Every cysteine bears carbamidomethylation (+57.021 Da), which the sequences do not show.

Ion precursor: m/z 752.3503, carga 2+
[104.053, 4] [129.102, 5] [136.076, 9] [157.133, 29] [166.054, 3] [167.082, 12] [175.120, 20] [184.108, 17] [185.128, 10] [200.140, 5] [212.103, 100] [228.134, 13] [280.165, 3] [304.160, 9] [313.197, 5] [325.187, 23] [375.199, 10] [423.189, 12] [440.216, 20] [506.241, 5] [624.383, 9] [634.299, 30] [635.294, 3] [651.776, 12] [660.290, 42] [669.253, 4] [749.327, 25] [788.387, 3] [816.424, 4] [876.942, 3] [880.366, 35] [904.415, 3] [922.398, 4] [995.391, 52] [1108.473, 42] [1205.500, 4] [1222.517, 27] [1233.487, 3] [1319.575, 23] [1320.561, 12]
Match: AIPNLDMDQMAER
Chance of being right: 99%
Modified residues: none
Theoretical neutral mass: 1502.6857 Da
Cleavages seen: 11 of 12
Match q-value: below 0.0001
Source protein: 2-isopropylmalate synthase (leuA, A1B9A2)
Protein positions: 110-122
Order taken from the database: A1-I2
Marked peaks: imm. M 104.053; a2 157.133; y1 175.120; PN-CO internal 184.108; b2 185.128; NL-CO internal 200.140; PN internal 212.103; NL internal 228.134; y2 304.160; IPN internal 325.187; y3 375.199; PNLD internal 440.216; y4 506.241; y5 634.299; y11-NH3++ 651.776; y11++ 660.290; y6 749.327; y7 880.366; y8 995.391; y9 1108.473; y10-NH3 1205.500; y10 1222.517; y11 1319.575

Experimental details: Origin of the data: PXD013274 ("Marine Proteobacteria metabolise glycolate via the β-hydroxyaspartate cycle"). Sample organism: Paracoccus denitrificans PD1222. Sample conditions: strain: PD1222; material: cells; time: mid-exponential phase; extract: SDS lysate, tryptic peptides (SP3). Proteins were digested with trypsin. Data were collected on Q Exactive.